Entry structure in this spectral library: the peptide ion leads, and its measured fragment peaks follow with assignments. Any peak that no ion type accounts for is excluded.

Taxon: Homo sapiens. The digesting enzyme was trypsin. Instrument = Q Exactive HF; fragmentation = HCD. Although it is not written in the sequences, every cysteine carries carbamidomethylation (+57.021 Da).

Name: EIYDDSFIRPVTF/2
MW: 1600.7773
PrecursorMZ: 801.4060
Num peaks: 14
120.082 65 imm. F
136.077 100 imm. Y
215.141 99 a2
243.137 29 b2
267.137 21 y2
394.125 13 internal YDD
601.348 13 y5-H2O
619.362 46 y5
732.435 37 y6
879.513 17 y7
966.541 36 y8
1081.567 32 y9
1196.611 36 y10
1359.685 39 y11
Match probability: 99%

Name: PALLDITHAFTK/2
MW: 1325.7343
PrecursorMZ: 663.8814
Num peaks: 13
110.072 30 imm. H
120.081 52 imm. F
129.103 39 y1-H2O
141.103 41 a2
147.113 29 y1
169.098 100 b2
282.184 55 b3
342.201 14 internal LLD
603.314 16 y5
704.366 25 y6
932.487 44 y8
1045.578 28 y9
1158.642 25 y10
Match probability: 98%